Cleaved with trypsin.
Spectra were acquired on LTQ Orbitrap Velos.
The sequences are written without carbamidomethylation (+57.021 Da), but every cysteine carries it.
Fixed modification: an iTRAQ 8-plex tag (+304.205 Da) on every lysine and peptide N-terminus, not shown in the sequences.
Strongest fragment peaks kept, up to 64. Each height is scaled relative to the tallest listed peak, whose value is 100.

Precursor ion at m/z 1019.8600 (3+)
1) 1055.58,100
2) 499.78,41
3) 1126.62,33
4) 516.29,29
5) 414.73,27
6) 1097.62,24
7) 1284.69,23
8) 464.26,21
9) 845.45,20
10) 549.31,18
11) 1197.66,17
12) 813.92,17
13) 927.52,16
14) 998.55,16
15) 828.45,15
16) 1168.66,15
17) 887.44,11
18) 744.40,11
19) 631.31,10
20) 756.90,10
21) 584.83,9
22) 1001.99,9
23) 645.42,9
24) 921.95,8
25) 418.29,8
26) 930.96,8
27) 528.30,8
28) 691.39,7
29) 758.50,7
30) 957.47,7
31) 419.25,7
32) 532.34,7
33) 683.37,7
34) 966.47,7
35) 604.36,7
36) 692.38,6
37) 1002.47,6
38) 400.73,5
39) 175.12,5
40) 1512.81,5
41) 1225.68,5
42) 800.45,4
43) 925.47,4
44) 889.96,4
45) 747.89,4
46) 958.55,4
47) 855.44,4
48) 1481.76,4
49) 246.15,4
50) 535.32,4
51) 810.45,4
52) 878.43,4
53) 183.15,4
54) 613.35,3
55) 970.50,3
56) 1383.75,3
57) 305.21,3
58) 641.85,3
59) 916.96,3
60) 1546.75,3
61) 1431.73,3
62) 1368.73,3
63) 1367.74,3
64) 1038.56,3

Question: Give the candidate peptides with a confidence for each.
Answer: LGESHVAVAGGTENM[Oxidation]SAAPLTLDGNVAR [very strong]

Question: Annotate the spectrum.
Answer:
1055.58	y10
499.78	b7^2+
1126.62	y11
516.29	y5
414.73	b5^2+
1097.62	b8
1284.69	y13
464.26	b6^2+
845.45	y8
549.31	b8^2+
1197.66	y12
813.92	b14^2+
927.52	b6
998.55	b7
828.45	b5
1168.66	b9
887.44	b15^2+
744.40	y7
631.31	y6
756.90	b13^2+
584.83	b9^2+
1001.99	b18^2+
921.95	b16-H2O^2+
418.29	b1
930.96	b16^2+
528.30	y10^2+
691.39	b4
957.47	b17-H2O^2+
683.37	b12-H2O^2+
966.47	b17^2+
604.36	b3
692.38	b12^2+
175.12	y1
1512.81	b13
1225.68	b10
800.45	a5
747.89	b13-H2O^2+
1481.76	y15-CH4SO
246.15	y2
810.45	b5-H2O
878.43	b15-H2O^2+
613.35	b10^2+
1383.75	b12
305.21	tag ion
641.85	b11^2+
1431.73	y14
1038.56	y10-NH3